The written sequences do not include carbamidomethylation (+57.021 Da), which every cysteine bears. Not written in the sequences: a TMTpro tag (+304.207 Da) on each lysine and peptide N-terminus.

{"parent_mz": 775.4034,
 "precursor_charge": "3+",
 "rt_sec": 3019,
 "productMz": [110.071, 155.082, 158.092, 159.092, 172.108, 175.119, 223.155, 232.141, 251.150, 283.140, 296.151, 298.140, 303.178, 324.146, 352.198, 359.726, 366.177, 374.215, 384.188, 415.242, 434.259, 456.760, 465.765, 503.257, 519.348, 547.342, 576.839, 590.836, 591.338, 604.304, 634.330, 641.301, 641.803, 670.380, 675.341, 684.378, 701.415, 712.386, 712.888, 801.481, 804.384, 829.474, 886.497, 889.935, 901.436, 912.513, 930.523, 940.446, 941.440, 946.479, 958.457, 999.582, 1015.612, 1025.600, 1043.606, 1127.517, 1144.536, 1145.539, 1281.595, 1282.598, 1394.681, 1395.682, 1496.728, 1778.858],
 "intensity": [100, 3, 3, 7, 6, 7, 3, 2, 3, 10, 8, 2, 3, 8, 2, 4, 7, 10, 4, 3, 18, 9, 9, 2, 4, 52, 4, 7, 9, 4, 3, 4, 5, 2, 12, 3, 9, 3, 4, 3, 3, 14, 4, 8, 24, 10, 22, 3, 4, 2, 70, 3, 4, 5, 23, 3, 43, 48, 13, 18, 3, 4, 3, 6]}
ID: ELPGQTLHWGPEATEAAGR [99%]
Modifications: only the fixed ones; Formula: C96[13C]7H159N27[15N]2O32; Monoisotopic mass: 2323.1881 Da; Matched intensity: 89%; Cleavages seen: 17 of 18; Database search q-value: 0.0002; Source protein: Protein scribble homolog (SCRIB, Q14160); Neutral mass: 2323.188 Da
Explained peaks: immonium H = 110.071, int(PG) = 155.082, y1-NH3 = 158.092, immonium W = 159.092, y1 = 175.119, int(LH-CO) = 223.155, y2 = 232.141, int(LH) = 251.150, int(PGQ) = 283.140, int(HW-CO) = 296.151, int(PEA) = 298.140, y3 = 303.178, int(HW) = 324.146, int(TLH) = 352.198, y4 = 374.215, int(PGQT) = 384.188, b1 = 434.259, y5 = 503.257, a2 = 519.348, b2 = 547.342, b8++ = 590.836, b8++ M+1 = 591.338, y6 = 604.304, int(PGQTLH) = 634.330, y12++ = 641.301, y12++ M+1 = 641.803, y7 = 675.341, b4 = 701.415, b10++ = 712.386, b10++ M+1 = 712.888, a5 = 801.481, y8 = 804.384, b5 = 829.474, y9 = 901.436, b6-H2O = 912.513, b6 = 930.523, y10-H2O = 940.446, y10-NH3 = 941.440, y10 = 958.457, a7 = 1015.612, b7-H2O = 1025.600, b7 = 1043.606, y11-NH3 = 1127.517, y11 = 1144.536, y11 M+1 = 1145.539, y12 = 1281.595, y12 M+1 = 1282.598, y13 = 1394.681, y13 M+1 = 1395.682

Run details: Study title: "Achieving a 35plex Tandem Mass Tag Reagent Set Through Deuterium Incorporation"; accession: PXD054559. The sample comes from Homo sapiens. Digestion enzyme: trypsin. Note that fragmentation was by HCD.